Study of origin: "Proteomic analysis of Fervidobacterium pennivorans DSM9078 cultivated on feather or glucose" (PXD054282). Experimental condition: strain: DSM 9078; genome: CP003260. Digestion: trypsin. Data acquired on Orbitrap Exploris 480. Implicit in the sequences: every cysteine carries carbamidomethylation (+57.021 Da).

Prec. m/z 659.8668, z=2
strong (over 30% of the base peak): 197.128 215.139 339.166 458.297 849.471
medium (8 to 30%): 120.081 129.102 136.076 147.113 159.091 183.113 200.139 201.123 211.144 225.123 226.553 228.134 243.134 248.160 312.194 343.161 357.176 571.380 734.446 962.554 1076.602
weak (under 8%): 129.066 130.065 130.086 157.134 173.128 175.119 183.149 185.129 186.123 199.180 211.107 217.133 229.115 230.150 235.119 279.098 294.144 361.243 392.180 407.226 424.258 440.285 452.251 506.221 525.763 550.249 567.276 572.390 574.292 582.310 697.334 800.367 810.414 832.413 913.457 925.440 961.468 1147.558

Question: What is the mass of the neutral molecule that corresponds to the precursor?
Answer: 1317.719 Da, obtained as 2 × (m/z − 1.00728).

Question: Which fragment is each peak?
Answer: 147.11 (y1 +K), 248.16 (y2 +T), 361.24 (y3 +L), 458.30 (y4 +P), 571.38 (y5 +L), 734.45 (y6 +Y), 849.47 (y7 +D), 962.55 (y8 +L), 1076.60 (y9 +N), 243.13 (b2 +EL), 357.18 (b3 +N), 129.10 (y1-H2O), 130.09 (y1-NH3), 230.15 (y2-H2O), 440.29 (y4-H2O), 225.12 (b2-H2O), 339.17 (b3-H2O), 452.25 (b4-H2O), 567.28 (b5-H2O), 215.14 (a2), 183.15 (LP-CO internal), 200.14 (LN-CO internal), 211.14 (LP internal), 228.13 (LN internal), 279.10 (DY internal), 312.19 (PLT internal), 343.16 (NLD internal), 392.18 (LDY internal), 506.22 (NLDY internal), 136.08 (immonium Y)

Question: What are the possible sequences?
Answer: ELNLDYLPLTK
Confidence in the match: 99%

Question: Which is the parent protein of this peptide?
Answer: Trehalose/maltose hydrolase or phosphorylase (Ferpe_1597, H9UDR3), residues 82 to 92.

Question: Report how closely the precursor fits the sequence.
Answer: A theoretical m/z of 659.8663 puts the error at +0.8 ppm.

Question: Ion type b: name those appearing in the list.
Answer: b2 and b3.

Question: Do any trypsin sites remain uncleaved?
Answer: No.